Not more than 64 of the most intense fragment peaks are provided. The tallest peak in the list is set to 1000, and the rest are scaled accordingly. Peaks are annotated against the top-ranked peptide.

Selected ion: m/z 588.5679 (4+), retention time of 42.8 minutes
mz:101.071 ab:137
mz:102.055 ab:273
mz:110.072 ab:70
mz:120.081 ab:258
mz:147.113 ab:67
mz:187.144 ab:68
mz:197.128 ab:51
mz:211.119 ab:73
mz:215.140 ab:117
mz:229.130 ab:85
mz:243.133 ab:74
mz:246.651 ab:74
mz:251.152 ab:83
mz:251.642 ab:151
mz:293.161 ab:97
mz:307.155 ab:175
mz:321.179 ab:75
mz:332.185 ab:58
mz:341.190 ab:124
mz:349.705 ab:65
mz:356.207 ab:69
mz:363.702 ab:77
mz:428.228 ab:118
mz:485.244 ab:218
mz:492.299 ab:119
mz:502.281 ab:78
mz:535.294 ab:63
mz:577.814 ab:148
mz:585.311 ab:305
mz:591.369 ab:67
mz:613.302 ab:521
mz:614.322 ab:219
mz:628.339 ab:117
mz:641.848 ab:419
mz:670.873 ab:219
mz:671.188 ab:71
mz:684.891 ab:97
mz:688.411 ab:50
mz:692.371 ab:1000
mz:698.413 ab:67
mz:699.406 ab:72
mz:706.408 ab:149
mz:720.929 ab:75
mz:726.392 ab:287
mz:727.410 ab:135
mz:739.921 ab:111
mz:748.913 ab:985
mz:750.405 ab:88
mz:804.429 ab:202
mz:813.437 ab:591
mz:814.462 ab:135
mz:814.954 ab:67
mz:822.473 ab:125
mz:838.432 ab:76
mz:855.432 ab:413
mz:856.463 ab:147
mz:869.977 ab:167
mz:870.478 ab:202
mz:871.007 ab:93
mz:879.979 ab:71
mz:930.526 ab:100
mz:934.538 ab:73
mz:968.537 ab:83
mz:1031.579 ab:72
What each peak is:
- 147.113: y1
- 585.311: y9 2+
- 641.848: y10 2+
- 428.228: y10 3+
- 692.371: y11 2+
- 748.913: y12 2+
- 813.437: y13 2+
- 869.977: y14 2+
- 356.207: b3
- 485.244: b4
- 613.302: b5
- 307.155: b5 2+
- 726.392: b6
- 363.702: b6 2+
- 855.432: b7
- 535.294: b9 2+
- 739.921: y12-H2O 2+
- 804.429: y13-H2O 2+
- 211.119: b2-NH3
- 187.144: internal LT-CO
- 197.128: internal LT-H2O
- 215.140: internal LT
- 243.133: internal LE
- 101.071: Imm-Q
- 102.055: Imm-E
- 120.081: Imm-F
- 870.478: y14 2+ 13C
Proposed peptide: ARQEQLELTLGRVEDFYRK (99%)
Intensity explained: 66%
Protein match: Microtubule-actin cross-linking factor 1, isoforms 1/2/3/4/5 (MACF1, Q9UPN3)
Organism: Homo sapiens
Neutral mass: 2350.242 Da
Residues whose order the peaks leave open: A1-Q3, G11-R18

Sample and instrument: Species sampled: Homo sapiens. Cleaved with trypsin. These are HCD spectra.